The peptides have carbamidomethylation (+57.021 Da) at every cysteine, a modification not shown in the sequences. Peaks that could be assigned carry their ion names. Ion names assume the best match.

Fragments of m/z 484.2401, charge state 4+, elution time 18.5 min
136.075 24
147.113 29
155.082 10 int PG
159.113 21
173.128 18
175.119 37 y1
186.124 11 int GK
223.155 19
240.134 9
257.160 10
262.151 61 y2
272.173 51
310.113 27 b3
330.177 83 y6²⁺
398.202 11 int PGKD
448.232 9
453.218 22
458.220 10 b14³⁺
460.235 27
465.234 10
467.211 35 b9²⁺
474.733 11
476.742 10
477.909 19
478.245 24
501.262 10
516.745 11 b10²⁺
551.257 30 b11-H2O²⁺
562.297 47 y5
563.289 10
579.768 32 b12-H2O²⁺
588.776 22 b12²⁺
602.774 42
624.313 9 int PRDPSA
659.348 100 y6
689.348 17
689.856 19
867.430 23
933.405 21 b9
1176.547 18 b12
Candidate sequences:
1) DGHPRDPSAVSGVPGKDSR (probable, 90%)
Elemental formula: C79H128N28O29; Monoisotopic mass: 1932.9402 Da; Mass error: -4.6 ppm; Intensity explained: 57%; Backbone bonds with an ion: 8 of 18; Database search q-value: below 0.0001; Taxon: Homo sapiens; Neutral mass: 1932.931 Da; Residues the ladder does not order: D1-H3, P4-A9, S11-G12, G15-D17

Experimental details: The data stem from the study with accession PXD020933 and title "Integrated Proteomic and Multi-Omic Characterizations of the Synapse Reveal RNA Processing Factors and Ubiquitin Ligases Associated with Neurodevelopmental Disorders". The study covers Homo sapiens and Mus musculus. For digestion, trypsin was used. Mass spectrometer: Q Exactive. Fragmentation method: HCD.